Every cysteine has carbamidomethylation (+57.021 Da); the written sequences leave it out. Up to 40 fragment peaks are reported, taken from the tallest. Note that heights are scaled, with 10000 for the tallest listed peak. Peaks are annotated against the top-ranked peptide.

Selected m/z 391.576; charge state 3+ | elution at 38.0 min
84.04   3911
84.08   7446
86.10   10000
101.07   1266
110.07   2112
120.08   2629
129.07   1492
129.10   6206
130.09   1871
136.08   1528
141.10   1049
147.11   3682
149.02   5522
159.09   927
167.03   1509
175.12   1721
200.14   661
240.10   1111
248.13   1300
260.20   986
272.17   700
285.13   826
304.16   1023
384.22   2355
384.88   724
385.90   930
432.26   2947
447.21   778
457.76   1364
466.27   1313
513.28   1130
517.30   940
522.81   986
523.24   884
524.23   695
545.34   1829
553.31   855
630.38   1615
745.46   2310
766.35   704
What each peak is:
| m/z | ion |
|---|---|
| 84.04 | immonium E-H2O |
| 84.08 | immonium K-NH3 |
| 86.10 | immonium L/I |
| 159.09 | immonium W |
| 175.12 | y1 |
| 304.16 | y2 |
| 385.90 | precursor-NH3(3+) |
| 432.26 | y3 |
| 457.76 | y7-NH3(2+) |
| 466.27 | y7(2+) |
| 522.81 | y8(2+) |
| 545.34 | y4 |
| 745.46 | y6 |
Top hit: KLWSIIKER
Chance of being right: 99%
Mods: none | Monoisotopic mass: 1171.7077 Da | Matched intensity: 45% | Bond coverage: 7 of 8 | Protein: Upstream activation factor subunit spp27 (A0A7M7GD48) | Residues: 216-224 | Protein's organism: Nasonia vitripennis | Observed mass: 1171.706 Da | Residues the ladder does not order: S4-I5

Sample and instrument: The biological material was derived from Nasonia vitripennis. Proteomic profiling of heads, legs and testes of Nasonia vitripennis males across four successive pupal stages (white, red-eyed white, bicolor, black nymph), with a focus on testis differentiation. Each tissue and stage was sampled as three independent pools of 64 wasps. Peptides were produced with trypsin as the protease. MS/MS acquired on Q Exactive HF.